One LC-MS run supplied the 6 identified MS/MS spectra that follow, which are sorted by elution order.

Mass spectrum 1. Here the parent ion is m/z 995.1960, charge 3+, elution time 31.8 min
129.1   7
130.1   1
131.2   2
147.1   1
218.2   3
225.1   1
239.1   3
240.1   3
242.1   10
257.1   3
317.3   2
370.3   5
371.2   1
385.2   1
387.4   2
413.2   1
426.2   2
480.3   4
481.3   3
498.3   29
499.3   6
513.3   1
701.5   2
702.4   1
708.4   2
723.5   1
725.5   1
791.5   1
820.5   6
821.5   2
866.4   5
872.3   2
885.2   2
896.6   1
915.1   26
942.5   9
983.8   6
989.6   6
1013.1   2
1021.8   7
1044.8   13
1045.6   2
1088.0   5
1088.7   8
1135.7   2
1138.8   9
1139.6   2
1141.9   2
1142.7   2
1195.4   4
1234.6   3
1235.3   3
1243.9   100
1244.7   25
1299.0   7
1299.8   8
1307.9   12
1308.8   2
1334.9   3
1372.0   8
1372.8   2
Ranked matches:
#1 LQKQPLTSPGSVSSSRDSSVPGSPSSIVAK	90%
Elemental formula: C126H215N37O46
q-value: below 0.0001
Precursor neutral mass: 2982.566 Da
Assignments: y26^2+ = 1243.9 | b4 = 498.3 | y28^3+ or y19-18^2+ = 915.1 | y22^2+ = 1044.8 | y27^2+ = 1307.9 | b2 = 242.1 | y24^2+ = 1138.8 | y10 = 942.5 | y28^2+ = 1372.0 | b20^2+ = 1021.8 | y1-18 = 129.1 | parent-18^3+ = 989.6 | y23^2+ = 1088.0 | b3 = 370.3 | b4-18 = 480.3 | y25^2+ = 1195.4 | y2 = 218.2 | y3 = 317.3 | y27^3+ = 872.3 | b8 = 896.6 | b3 isotope = 371.2

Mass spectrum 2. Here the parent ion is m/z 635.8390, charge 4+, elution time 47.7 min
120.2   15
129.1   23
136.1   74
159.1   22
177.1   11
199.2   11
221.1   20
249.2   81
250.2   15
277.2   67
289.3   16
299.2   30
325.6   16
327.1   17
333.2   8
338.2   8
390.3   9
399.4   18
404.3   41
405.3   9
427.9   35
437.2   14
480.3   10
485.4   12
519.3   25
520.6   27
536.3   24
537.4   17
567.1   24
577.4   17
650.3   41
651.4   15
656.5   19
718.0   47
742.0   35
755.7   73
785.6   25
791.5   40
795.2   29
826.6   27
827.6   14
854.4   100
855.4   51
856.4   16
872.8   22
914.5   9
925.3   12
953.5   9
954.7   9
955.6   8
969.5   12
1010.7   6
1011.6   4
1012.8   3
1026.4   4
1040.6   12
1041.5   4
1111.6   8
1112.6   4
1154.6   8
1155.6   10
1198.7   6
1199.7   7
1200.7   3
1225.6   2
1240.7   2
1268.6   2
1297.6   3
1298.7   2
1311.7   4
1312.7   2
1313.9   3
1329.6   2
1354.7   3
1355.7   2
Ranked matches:
#1 YLIGWKKPEGTINSVGFMDTRK	99%
Elemental formula: C116H182N30O32S
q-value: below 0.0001
Precursor neutral mass: 2539.327 Da
Assignments: y7 = 854.4 | a2 = 249.2 | Y immonium = 136.1 | y20^3+ = 755.7 | b2 = 277.2 | y7 isotope = 855.4 | y19^3+ = 718.0 | y5 = 650.3 | y3 = 404.3 | b13-18^2+ = 742.0 | y7^2+ = 427.9 | y15^2+ = 826.6 | b14-18^2+ = 785.6 | y4 = 519.3 | y1-18 = 129.1 | b16^2+ = 872.8 | W immonium = 159.1 | y6^2+ = 399.4 | y5^2+ = 325.6 | F immonium = 120.2 | y5 isotope = 651.4 | b8-17 = 969.5 | y9 = 1040.6 | b10-17 = 1155.6 | y3 isotope = 405.3 | y17^2+ = 954.7 | b3 = 390.3 | y8 = 953.5 | y10 = 1154.6 | y9 isotope = 1041.5

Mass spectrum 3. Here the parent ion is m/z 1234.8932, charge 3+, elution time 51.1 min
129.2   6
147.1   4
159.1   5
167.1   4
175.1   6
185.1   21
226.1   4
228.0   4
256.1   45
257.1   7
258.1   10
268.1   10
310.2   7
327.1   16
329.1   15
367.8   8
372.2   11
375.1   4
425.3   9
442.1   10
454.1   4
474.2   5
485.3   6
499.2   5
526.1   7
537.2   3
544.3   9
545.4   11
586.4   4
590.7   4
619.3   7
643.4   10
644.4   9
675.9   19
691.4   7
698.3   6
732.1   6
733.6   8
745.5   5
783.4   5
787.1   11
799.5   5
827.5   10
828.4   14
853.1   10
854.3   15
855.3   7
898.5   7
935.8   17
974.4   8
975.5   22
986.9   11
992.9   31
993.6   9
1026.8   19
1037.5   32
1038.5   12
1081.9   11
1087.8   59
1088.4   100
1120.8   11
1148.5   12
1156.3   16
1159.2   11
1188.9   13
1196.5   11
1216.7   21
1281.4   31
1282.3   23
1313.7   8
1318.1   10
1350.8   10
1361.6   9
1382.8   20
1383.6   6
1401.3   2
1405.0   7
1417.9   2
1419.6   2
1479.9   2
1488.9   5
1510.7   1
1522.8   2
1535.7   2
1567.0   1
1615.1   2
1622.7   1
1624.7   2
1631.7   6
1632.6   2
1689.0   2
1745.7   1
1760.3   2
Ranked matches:
#1 (+42.01)-AAAADPSTPASSGLSPKEEGELEDGEISDDDNSRSR	90%
Elemental formula: C148H236N44O67
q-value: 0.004
Precursor neutral mass: 3701.658 Da
Assignments: y31^3+ = 1087.8 | b3 = 256.1 | y28^3+ = 992.9 | b2 = 185.1 | y12^2+ = 675.9 | y29^3+ = 1026.8 | b4 = 327.1 | y21^2+ = 1188.9 | b25-18^2+ = 1196.5 | y12 = 1350.8 | b5 = 442.1 | y7^2+ = 425.3 | y13^2+ = 733.6 | y6^2+ = 367.8 | y5 = 619.3 | y9^2+ = 526.1 | y26^2+ = 1405.0 | y31^2+ = 1631.7 | y1 = 175.1 | y28^2+ = 1488.9 | a3 = 228.0 | b2-18 = 167.1 | y32^2+ = 1689.0

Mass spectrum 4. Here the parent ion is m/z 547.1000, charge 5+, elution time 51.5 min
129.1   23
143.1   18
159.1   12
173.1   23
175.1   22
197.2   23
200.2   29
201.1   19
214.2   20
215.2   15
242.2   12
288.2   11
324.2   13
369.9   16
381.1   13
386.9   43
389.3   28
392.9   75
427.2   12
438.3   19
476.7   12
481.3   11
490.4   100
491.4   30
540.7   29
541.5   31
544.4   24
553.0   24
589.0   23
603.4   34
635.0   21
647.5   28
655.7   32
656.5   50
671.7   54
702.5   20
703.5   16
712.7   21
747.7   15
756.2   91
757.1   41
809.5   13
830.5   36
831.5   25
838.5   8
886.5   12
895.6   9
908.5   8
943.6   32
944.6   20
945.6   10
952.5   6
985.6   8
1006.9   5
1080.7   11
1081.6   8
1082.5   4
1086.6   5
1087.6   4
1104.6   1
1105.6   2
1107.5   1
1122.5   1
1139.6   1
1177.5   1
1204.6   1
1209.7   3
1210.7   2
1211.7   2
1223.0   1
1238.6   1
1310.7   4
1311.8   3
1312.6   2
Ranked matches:
#1 QLVDAHKENSVSITEHLQVITTLR	99%
Elemental formula: C118H199N35O39
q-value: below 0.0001
Precursor neutral mass: 2730.464 Da
Assignments: y4 = 490.4 | y13^2+ = 756.2 | y7 = 830.5 | y5 = 603.4 | y8 = 943.6 | y4 isotope = 491.4 | y3 = 389.3 | y7 isotope = 831.5 | y1 = 175.1 | y12^2+ = 712.7 | b17^3+ = 635.0 | y6 = 702.5 | a2 = 214.2 | y8 isotope = 944.6 | b4-18 = 438.3 | b3-17 = 324.2 | b2 = 242.2 | y2 = 288.2 | y9 = 1080.7 | y9 isotope = 1081.6 | y11 = 1310.7 | y10 = 1209.7 | y11 isotope = 1311.8 | y10 isotope = 1210.7

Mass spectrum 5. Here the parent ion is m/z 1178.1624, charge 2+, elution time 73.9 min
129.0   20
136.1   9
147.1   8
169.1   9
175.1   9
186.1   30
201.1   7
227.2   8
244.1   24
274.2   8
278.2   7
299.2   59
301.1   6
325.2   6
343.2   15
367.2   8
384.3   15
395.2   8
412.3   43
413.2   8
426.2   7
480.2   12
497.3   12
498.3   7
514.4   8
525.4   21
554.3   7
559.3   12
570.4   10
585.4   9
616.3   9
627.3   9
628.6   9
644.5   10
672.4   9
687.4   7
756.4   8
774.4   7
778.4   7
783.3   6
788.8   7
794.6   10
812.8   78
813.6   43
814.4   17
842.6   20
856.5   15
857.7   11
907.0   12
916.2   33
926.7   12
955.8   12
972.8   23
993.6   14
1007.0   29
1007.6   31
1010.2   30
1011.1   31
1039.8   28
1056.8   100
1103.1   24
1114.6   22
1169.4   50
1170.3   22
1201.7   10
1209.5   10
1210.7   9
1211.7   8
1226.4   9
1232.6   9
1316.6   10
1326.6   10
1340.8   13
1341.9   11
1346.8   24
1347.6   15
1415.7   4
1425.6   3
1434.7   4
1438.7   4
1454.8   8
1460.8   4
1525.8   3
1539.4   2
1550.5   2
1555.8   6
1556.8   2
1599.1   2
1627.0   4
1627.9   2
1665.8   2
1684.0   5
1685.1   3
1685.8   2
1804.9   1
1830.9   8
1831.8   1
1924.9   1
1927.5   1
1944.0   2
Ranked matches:
#1 GQLLIFGATNWDLIGRKEVPK	99%
Elemental formula: C109H175N29O29
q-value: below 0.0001
Precursor neutral mass: 2354.310 Da
Assignments: b19^2+ = 1056.8 | b3 = 299.2 | parent-18^2+ = 1169.4 | b4 = 412.3 | y16^2+ = 916.2 | b2 = 186.1 | y9 = 1039.8 | y2 = 244.1 | y17^2+ = 972.8 | b5 = 525.4 | y1-18 = 129.0 | y15^2+ = 842.6 | y3 = 343.2 | a4 = 384.3 | y11 = 1340.8 | y16-18^2+ = 907.0 | a5 = 497.3 | y8 = 926.7 | y11 isotope = 1341.9 | a6 = 644.5 | b12 = 1316.6 | b11 = 1201.7 | b2-17 = 169.1 | b6 = 672.4 | b4 isotope = 413.2 | y2-17 = 227.2 | y16 = 1830.9 | y12 = 1454.8 | b4-17 = 395.2 | y6 = 756.4 | y1 = 147.1 | y13^2+ = 778.4 | b8-17 = 783.3 | y3-18 = 325.2 | y13 = 1555.8 | y15 = 1684.0 | y14 = 1627.0 | y15 isotope = 1685.1 | b14-17 = 1525.8 | y17 = 1944.0 | y13 isotope = 1556.8 | y14 isotope = 1627.9 | y16 isotope = 1831.8

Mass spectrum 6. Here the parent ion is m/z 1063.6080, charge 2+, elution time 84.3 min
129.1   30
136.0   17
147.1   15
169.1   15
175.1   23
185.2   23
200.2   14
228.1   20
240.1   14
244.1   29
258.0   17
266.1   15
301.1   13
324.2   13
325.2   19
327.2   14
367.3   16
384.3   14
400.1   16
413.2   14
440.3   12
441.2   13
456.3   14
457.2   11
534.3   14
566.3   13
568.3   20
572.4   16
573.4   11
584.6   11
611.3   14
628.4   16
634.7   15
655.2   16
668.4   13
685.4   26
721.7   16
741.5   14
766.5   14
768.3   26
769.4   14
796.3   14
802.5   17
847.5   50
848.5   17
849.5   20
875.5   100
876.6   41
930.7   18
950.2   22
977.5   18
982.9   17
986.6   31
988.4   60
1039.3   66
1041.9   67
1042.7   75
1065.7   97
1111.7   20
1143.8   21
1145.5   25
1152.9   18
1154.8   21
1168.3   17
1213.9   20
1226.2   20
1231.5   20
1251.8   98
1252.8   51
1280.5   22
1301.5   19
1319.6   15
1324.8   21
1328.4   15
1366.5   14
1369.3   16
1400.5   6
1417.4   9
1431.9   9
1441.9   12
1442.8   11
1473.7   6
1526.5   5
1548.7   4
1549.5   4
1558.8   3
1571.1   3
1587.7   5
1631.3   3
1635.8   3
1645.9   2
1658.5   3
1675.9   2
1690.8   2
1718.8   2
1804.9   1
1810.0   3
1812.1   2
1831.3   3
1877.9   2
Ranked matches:
#1 INRLSTPIAGLDNINVFLR	90%
Elemental formula: C95H160N28O27
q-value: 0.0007
Precursor neutral mass: 2125.201 Da
Assignments: y7 = 875.5 | b12 = 1251.8 | b12 isotope = 1252.8 | y7 isotope = 876.6 | b6 = 685.4 | y1 = 175.1 | y17^2+ = 950.2 | y11 = 1231.5 | b2 = 228.1 | b3-17 = 367.3 | y13^2+ = 721.7 | a2 = 200.2 | y4 = 534.3 | b3 = 384.3 | b6-17 = 668.4 | b5-18 = 566.3 | y13 = 1441.9 | y13 isotope = 1442.8

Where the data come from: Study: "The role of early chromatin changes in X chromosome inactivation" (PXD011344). This sample is of Mus musculus origin. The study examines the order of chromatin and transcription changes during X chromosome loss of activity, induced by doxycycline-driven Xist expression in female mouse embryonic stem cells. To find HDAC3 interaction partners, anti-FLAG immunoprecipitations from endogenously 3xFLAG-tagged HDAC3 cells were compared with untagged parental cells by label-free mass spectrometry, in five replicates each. Conditions of this sample: strain: TX1072 female embryonic stem cell line or derived clone; material: embryonic stem cell nuclear extract; extract: anti-FLAG immunoprecipitation, on-bead digest. Protease: trypsin. MS/MS on Orbitrap Fusion, fragmentation by HCD. MS2 resolution: low (0.5 m/z tolerance).